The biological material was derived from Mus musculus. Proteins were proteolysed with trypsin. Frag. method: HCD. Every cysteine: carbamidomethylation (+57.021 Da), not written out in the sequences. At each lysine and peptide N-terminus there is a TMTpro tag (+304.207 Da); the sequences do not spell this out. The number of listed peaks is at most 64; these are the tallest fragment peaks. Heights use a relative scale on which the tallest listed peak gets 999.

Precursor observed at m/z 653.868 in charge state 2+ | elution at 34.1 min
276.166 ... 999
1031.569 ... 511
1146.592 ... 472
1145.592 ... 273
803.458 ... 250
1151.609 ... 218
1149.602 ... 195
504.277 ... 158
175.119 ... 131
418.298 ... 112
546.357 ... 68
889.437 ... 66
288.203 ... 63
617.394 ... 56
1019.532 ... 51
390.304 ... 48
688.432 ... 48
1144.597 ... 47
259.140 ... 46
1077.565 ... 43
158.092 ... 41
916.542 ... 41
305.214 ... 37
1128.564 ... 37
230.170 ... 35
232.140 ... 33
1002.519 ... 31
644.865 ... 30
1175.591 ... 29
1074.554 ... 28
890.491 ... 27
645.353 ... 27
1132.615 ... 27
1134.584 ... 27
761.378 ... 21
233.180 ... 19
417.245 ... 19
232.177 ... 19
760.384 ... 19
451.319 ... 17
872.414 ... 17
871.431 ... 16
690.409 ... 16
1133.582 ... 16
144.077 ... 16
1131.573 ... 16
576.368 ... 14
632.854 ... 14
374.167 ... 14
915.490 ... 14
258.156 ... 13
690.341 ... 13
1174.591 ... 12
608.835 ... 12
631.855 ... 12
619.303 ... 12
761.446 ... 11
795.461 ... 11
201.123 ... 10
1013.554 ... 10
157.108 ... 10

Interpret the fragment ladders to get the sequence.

The neutral mass is 1305.721 Da for the 2+ precursor at m/z 653.868.

y ions: C-terminus first, starting mass water plus a proton (19.018):
y1 175.119: +156.101 = R
y2 276.166: +101.047 = T
y4 504.277: +228.111 = a gap that fits D + L/I, or E + V, or M + P (order open)
y5 619.303: +115.026 = D
y6 690.341: +71.038 = A
y7 761.378: +71.037 = A
y8 889.437: +128.059 = Q
From the end of the y ladder to the whole peptide (MH+): 417.29 = L/I with the terminal +304.21

Reading the b ions from the N-terminus, with a proton (1.007) as the start:
b1 418.298: +417.291 = L/I with the terminal +304.21
b2 546.357: +128.059 = Q
b3 617.394: +71.037 = A
b4 688.432: +71.038 = A
b5 803.458: +115.026 = D
b6 916.542: +113.084 = L/I
b7 1031.569: +115.027 = D
b8 1132.615: +101.046 = T
From the final b ion to the whole peptide (MH+ minus water): 156.10 = R

The spectrum is assigned to IQAADIDTR, calculated mass 1305.721 Da. Telling L from I takes more than these masses.

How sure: 99%
Fragment ions:
m/z 157.108: y1-H2O
m/z 158.092: y1-NH3
m/z 175.119: y1
m/z 258.156: y2-H2O
m/z 259.140: y2-NH3
m/z 276.166: y2
m/z 305.214: intact tag
m/z 374.167: y3-NH3
m/z 390.304: a1
m/z 418.298: b1
m/z 504.277: y4
m/z 546.357: b2
m/z 617.394: b3
m/z 619.303: y5
m/z 644.865: precursor-H2O^2+
m/z 645.353: precursor-NH3^2+
m/z 688.432: b4
m/z 690.341: y6
m/z 761.378: y7
m/z 803.458: b5
m/z 871.431: y8-H2O
m/z 872.414: y8-NH3
m/z 889.437: y8
m/z 916.542: b6
m/z 1013.554: b7-H2O
m/z 1031.569: b7
m/z 1132.615: b8